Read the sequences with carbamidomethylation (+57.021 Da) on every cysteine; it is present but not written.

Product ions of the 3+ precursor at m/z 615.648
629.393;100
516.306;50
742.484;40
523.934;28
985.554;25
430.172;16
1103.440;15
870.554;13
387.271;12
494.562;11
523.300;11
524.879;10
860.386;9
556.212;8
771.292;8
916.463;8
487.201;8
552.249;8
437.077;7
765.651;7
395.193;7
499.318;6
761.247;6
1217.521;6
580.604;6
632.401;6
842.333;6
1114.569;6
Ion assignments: y3 at 387.271 | b4 at 430.172 | b5 at 487.201 | y4 at 516.306 | b6-H2O at 556.212 | y5 at 629.393 | y6 at 742.484 | b8-H2O at 771.292 | b9-H2O at 842.333 | y7 at 870.554 | y8 at 985.554 | b11 at 1103.440
Possible identities:
  N[Deamidated]GAWGSQSADQIIEVIR | strong
Modifications: deamidation on N1; Molecular formula: C79H125N23O28; Monoisotopic mass: 1843.9064 Da; Matched intensity: 68%; Cleavages seen: 8 of 16; Protein match: glucan endo-1,3-beta-D-glucosidase (P43SY_012118, A0AAD5LTQ3); Location: 133-149; Precursor neutral mass: 1843.922 Da

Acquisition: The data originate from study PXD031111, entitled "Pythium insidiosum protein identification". Species: Pythium sp. PV So7. Experimental condition: strain: Pi-S; material: cell-free culture filtrate; medium: Sabouraud dextrose broth; time: 7 days; treatment: 37 °C (body temperature). Digestion protease: trypsin. The instrument was Bruker Daltonics micrOTOF series.